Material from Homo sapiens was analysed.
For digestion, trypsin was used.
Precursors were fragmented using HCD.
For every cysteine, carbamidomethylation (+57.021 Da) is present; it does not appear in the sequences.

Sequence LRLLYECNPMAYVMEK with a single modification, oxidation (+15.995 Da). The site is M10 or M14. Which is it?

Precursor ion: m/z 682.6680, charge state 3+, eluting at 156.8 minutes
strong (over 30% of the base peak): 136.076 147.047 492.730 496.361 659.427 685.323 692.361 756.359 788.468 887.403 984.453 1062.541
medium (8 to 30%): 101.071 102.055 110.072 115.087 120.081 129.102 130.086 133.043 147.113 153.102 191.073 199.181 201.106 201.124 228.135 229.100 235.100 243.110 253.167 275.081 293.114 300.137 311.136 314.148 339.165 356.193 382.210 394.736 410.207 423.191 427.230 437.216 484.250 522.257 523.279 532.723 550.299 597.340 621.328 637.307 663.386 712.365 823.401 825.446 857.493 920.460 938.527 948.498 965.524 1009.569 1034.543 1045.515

The location is M14: LRLLYECNPMAYVM[Oxidation]EK. When tested against y(4) at 522.257, y(5) at 685.323 and y(6) at 756.359, the placement at M14 holds and the placement at M10 does not.

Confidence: very high, 99%
Interpreted peaks: 102.055 (imm E) | 129.102 (y(1)-H2O) | 130.086 (y(1)-NH3) | 133.043 (imm C(cam)) | 136.076 (imm Y) | 147.113 (y(1)) | 201.106 (internal-PM-CO) | 229.100 (internal-PM) | 253.167 (b(2)-NH3) | 275.081 (internal-CN) | 293.114 (internal-YE) | 300.137 (internal-PMA) | 394.736 (b(6) 2+) | 423.191 (y(3)) | 492.730 (y(8) 2+) | 496.361 (b(4)) | 522.257 (y(4)) | 621.328 (y(5)-CH4SO) | 637.307 (b(10)-NH3 2+) | 659.427 (b(5)) | 685.323 (y(5)) | 692.361 (y(6)-CH4SO) | 756.359 (y(6)) | 788.468 (b(6)) | 823.401 (y(7)-CH4SO) | 887.403 (y(7)) | 920.460 (y(8)-CH4SO) | 948.498 (b(7)) | 984.453 (y(8)) | 1034.543 (a(8)) | 1045.515 (b(8)-NH3) | 1062.541 (b(8))